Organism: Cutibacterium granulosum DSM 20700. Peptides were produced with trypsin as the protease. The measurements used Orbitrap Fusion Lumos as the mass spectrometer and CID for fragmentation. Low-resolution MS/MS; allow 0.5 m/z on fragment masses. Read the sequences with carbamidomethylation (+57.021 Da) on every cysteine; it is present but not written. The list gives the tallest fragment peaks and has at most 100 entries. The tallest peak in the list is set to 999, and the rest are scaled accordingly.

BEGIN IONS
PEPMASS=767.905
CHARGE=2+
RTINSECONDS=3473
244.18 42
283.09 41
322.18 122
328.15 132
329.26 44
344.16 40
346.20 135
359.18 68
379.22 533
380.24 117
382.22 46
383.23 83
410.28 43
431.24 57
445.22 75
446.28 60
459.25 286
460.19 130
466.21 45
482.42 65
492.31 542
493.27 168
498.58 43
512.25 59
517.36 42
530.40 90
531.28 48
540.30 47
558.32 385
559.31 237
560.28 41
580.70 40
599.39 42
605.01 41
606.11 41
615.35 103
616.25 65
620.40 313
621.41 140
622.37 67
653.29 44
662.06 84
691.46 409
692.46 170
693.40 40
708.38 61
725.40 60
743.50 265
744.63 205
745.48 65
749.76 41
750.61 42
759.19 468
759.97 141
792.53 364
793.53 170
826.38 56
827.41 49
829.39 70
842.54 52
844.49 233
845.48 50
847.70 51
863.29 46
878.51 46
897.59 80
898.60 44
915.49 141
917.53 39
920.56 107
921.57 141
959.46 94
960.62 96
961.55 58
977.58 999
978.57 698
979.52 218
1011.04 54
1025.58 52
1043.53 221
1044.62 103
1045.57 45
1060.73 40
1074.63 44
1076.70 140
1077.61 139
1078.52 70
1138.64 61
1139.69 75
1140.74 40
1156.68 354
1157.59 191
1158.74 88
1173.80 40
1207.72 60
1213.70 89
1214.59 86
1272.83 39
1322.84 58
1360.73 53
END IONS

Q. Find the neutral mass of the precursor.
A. Mass (neutral) 1533.795 Da, computed as (m/z − 1.00728) × 2.

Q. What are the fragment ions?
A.
m/z 322.18: y2
m/z 379.22: y3
m/z 492.31: y4
m/z 620.40: y5
m/z 691.46: y6
m/z 792.53: y7
m/z 920.56: y8
m/z 977.58: y9
m/z 1076.70: y10
m/z 1207.72: y11
m/z 1322.84: y12
m/z 662.06: y12^2
m/z 328.15: b3
m/z 459.25: b4
m/z 558.32: b5
m/z 615.35: b6
m/z 743.50: b7
m/z 844.49: b8
m/z 915.49: b9
m/z 1043.53: b10
m/z 1156.68: b11
m/z 1213.70: b12
m/z 1360.73: b13
m/z 959.46: y9-18
m/z 960.62: y9-17
m/z 540.30: b5-18
m/z 725.40: b7-18
m/z 826.38: b8-18
m/z 897.59: b9-18
m/z 1025.58: b10-18
m/z 1138.64: b11-18
m/z 1139.69: b11-17
m/z 431.24: a4
m/z 530.40: a5
m/z 759.19: precursor-18^2
m/z 380.24: y3 isotope
m/z 493.27: y4 isotope
m/z 621.41: y5 isotope
m/z 692.46: y6 isotope
m/z 793.53: y7 isotope
m/z 845.48: b8 isotope
m/z 961.55: y9-17 isotope
m/z 978.57: y9 isotope
m/z 1044.62: b10 isotope
m/z 1140.74: b11-17 isotope
m/z 1157.59: b11 isotope

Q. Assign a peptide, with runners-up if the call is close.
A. LVDMVGQTAQLGFR
Certainty: 0.99
Other candidates: none close

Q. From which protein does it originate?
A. Protein translocase subunit SecD (secD, U1FFS1), residues 93 to 106.

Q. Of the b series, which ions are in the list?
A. b3, b4, b5, b6, b7, b8, b9, b10, b11, b12 and b13.